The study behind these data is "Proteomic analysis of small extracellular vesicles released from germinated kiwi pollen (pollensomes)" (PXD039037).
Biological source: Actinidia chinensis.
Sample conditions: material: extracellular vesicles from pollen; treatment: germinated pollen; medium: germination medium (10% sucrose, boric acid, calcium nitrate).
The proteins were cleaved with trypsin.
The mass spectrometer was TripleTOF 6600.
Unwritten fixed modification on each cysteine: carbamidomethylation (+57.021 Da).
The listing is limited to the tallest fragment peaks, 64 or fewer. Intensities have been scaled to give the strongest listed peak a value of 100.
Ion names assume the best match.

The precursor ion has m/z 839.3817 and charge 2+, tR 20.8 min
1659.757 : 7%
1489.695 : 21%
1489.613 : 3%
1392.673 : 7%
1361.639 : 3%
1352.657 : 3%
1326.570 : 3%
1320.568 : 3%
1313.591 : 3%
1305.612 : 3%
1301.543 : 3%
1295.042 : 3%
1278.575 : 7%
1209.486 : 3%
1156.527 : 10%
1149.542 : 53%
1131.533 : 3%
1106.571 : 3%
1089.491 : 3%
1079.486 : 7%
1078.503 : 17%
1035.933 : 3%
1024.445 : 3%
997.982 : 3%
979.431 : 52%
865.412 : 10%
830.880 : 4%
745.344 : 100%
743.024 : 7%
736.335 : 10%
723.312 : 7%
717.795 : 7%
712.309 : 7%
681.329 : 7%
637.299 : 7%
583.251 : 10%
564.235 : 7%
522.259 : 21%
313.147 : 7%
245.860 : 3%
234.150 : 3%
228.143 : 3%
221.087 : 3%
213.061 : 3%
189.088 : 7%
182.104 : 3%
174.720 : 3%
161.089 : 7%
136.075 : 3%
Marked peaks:
y5	522.259
y9	979.431
y10 +V	1078.503
y11 +A	1149.542
y12 +E	1278.575
y14 +PN	1489.695
y14++	745.344
b2 +ST	189.088
b11	1156.527
y11-H2O	1131.533
y14-H2O++	736.335
b7-H2O	681.329
b10-NH3	1024.445
precursor-NH3++	830.880
Candidates, best first:
- STPNEAVNDLDSSNSK (0.90)
Modifications: none | Elemental formula: C66H108N20O31 | Error: -0.1 ppm | Bonds covered: 6 of 15 | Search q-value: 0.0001 | Source protein: isoleucine--tRNA ligase (CEY00_Acc00271, A0A2R6S0Q5) | Protein's organism: Actinidia chinensis